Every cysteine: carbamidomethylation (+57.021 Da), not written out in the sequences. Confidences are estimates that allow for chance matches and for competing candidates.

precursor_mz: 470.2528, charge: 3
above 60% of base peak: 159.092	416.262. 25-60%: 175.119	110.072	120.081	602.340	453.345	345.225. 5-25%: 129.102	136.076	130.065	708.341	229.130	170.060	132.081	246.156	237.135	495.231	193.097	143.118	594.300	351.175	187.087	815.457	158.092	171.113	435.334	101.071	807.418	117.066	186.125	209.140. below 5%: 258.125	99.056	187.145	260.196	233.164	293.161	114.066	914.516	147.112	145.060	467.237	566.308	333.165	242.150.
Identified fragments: 175.119 is y1 | 246.156 is y2 | 345.225 is y3 | 416.262 is y4 | 602.340 is y5 | 815.457 is y7 | 914.516 is y8 | 145.060 is b2 | 495.231 is b5 | 594.300 is b6 | 708.341 is b7 | 807.418 is b8 | 158.092 is y1-NH3 | 229.130 is y2-NH3 | 293.161 is y5-NH3^2 | 117.066 is a2 | 467.237 is a5 | 566.308 is a6 | 143.118 is int. AV-CO | 171.113 is int. AV | 209.140 is int. VH-CO | 237.135 is int. VH | 242.150 is int. AVA | 258.125 is int. WA | 351.175 is int. NVH | 110.072 is H immonium | 159.092 is W immonium
Assignment: GSNVHVNVWAVAR
Estimated confidence: confident
Competing matches: none in contention
Cleavages seen: 9 of 12
Organism: Arabidopsis thaliana
Measured neutral mass: 1407.737 Da

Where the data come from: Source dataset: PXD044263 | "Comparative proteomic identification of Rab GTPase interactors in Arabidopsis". Organism(s): Arabidopsis thaliana. Sample details: strain: Col-0; material: roots; treatment: naphthyl acetic acid; dose: 5 µM; time: 3 days after treatment (17 days growth); medium: 0.3x Murashige and Skoog, 1% sucrose, liquid; extract: anti-GFP co-immunoprecipitation of crosslinked microsomes. Digestion of the proteins employed trypsin. The instrument used was Q Exactive.